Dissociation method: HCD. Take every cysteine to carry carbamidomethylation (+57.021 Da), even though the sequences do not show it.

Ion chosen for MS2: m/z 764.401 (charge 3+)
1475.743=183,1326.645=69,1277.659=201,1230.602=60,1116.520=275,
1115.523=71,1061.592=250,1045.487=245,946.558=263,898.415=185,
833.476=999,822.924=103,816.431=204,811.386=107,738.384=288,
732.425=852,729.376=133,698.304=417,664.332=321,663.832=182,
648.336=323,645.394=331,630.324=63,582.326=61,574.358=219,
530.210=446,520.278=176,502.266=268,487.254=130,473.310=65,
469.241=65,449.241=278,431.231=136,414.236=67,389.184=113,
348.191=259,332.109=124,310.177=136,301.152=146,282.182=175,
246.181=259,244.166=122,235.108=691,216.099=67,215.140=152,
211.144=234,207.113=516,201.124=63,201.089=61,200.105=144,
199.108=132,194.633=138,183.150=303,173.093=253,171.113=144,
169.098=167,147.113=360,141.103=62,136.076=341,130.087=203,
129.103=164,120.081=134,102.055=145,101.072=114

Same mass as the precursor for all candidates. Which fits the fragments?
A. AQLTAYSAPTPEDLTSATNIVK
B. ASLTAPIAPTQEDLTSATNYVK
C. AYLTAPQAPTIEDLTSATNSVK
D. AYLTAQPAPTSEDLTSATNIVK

Candidate D.

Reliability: 99%
Annotation:
m/z 101.072: imm. Q
m/z 102.055: imm. E
m/z 129.103: y1-H2O
m/z 130.087: y1-NH3
m/z 136.076: imm. Y
m/z 141.103: internal PA-CO
m/z 147.113: y1
m/z 169.098: internal PA
m/z 171.113: internal PT-CO
m/z 173.093: internal TA
m/z 199.108: internal PT
m/z 200.105: internal AQ
m/z 207.113: a2
m/z 215.140: internal LT
m/z 216.099: internal TN
m/z 235.108: b2
m/z 246.181: y2
m/z 301.152: internal TAQ
m/z 332.109: internal SED
m/z 348.191: b3
m/z 414.236: internal LTAQ
m/z 431.231: b4-H2O
m/z 449.241: b4
m/z 473.310: y4
m/z 502.266: b5-H2O
m/z 520.278: b5
m/z 530.210: internal PTSED
m/z 574.358: y5
m/z 630.324: b6-H2O
m/z 645.394: y6
m/z 648.336: b6
m/z 729.376: y14-H2O++
m/z 732.425: y7
m/z 738.384: y14++
m/z 816.431: b8
m/z 833.476: y8
m/z 946.558: y9
m/z 1061.592: y10
m/z 1230.602: b12
m/z 1277.659: y12